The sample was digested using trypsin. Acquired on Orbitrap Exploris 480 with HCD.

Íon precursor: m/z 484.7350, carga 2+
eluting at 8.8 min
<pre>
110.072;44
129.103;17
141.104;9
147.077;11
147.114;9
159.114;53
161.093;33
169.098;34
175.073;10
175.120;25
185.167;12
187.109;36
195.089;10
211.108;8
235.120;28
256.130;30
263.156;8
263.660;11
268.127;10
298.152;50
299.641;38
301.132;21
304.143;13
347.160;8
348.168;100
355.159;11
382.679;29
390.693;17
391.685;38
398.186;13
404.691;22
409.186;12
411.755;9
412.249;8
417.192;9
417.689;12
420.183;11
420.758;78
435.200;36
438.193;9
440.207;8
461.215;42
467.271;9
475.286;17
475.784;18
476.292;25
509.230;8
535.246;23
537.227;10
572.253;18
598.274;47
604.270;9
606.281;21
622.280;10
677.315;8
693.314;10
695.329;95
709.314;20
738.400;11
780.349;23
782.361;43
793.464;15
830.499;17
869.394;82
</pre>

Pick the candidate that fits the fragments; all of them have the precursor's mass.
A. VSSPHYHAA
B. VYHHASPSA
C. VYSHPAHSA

Candidate A: VSSPHYHAA.

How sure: almost certain, 99%
Fragment assignments:
  110.072 immonium H
  147.077 int(SS-CO)
  159.114 a(2)
  161.093 y(2)
  169.098 b(2)-H2O
  175.073 int(SS)
  187.109 b(2)
  235.120 int(PH)
  256.130 b(3)-H2O
  298.152 y(3)
  299.641 y(5)++
  301.132 int(HY)
  348.168 y(6)++
  382.679 y(7)-H2O++
  391.685 y(7)++
  398.186 int(PHY)
  404.691 b(7)++
  409.186 int(SSPH)
  435.200 y(8)++
  438.193 int(HYH)
  440.207 b(8)++
  461.215 y(4)
  509.230 int(HYHA)
  535.246 int(PHYH)
  598.274 y(5)
  606.281 int(PHYHA)
  695.329 y(6)
  782.361 y(7)
  869.394 y(8)